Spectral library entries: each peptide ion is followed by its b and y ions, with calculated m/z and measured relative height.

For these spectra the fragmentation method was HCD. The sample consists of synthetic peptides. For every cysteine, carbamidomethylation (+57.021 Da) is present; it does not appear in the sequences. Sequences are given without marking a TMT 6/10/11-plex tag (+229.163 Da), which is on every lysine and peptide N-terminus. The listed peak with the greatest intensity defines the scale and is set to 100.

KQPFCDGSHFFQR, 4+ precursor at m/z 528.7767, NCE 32
175.12 [12] = y1
294.22 [6] = b1++
303.18 [7] = y2
358.25 [30] = b2++
367.69 [42] = y5++
411.21 [6] = y6++
439.72 [46] = y7++
450.25 [45] = y3
480.31 [20] = b4++
505.93 [22] = b9+++
554.95 [6] = b10+++
560.32 [7] = b5++
577.25 [3] = y9++
587.43 [3] = b1
597.31 [84] = y4
603.98 [3] = b11+++
617.84 [100] = b6++
646.35 [39] = b7++
646.66 [6] = b12+++
650.78 [1] = y10++
689.86 [81] = b8++
699.31 [6] = y11++
715.49 [3] = b2
734.37 [14] = y5
758.39 [7] = b9++
821.41 [3] = y6
878.43 [3] = y7
993.45 [3] = y8
1153.48 [3] = y9

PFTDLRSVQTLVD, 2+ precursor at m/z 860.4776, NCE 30
233.11 [4] = y2
346.20 [2] = y3
474.29 [4] = b2
480.28 [4] = b6++
523.80 [4] = b7++
573.33 [2] = b8++
575.34 [3] = b3
637.36 [10] = b9++
690.37 [67] = b4
744.42 [74] = b11++
793.96 [100] = b12++
917.51 [3] = y8
1030.59 [50] = y9
1145.62 [3] = y10
1273.71 [3] = b9
1393.73 [4] = y12

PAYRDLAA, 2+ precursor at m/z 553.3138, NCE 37
161.09 [21] = y2
359.22 [16] = b4++
398.26 [28] = b2
416.73 [100] = b5++
473.27 [20] = b6++
508.79 [24] = b7++
545.30 [5] = y5
561.32 [30] = b3
708.37 [8] = y6
779.40 [10] = y7
832.45 [2] = b5

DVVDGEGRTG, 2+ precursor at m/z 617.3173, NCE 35
177.09 [13] = y2
333.19 [2] = y3
345.20 [35] = b1
390.21 [39] = y4
444.27 [20] = b2
529.28 [23] = b8++
543.33 [15] = b3
576.27 [100] = y6
579.80 [7] = b9++
658.36 [80] = b4
691.30 [7] = y7
715.38 [12] = b5
790.37 [10] = y8
844.42 [25] = b6
889.44 [22] = y9
901.45 [8] = b7